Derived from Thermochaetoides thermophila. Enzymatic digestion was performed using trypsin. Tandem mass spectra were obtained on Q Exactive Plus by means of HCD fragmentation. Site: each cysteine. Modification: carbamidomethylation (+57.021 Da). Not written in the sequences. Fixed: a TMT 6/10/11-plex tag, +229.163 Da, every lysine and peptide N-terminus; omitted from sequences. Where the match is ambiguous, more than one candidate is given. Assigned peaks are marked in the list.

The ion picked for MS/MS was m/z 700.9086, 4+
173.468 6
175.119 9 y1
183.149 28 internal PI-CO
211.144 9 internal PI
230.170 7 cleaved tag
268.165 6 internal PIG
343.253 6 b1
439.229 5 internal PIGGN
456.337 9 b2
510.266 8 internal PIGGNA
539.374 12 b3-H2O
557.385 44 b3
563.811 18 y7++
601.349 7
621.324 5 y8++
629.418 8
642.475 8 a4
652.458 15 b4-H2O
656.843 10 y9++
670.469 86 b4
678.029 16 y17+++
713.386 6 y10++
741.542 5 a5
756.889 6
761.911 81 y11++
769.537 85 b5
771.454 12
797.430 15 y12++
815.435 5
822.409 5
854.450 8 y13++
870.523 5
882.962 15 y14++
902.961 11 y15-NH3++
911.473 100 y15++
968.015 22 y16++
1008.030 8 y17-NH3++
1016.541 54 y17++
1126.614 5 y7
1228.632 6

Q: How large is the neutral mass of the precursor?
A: Neutral mass = 4 × (m/z − 1.00728) = 2799.605 Da.

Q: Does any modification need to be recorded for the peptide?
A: No.

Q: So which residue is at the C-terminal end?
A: Arginine, written R.

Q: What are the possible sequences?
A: LITIVPIGGNAPLADKEEAQHR, probability 99%

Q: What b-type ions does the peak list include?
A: b1, b2, b3, b4 and b5.

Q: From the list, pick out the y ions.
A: y1, y7, y8, y9, y10, y11, y12, y13, y14, y15, y16 and y17.

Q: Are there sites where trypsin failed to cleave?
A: 1 in total, after K16.

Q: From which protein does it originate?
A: FAD-binding PCMH-type domain-containing protein (CTHT_0069200, G0SH96, Chaetomium thermophilum), residues 503 to 524.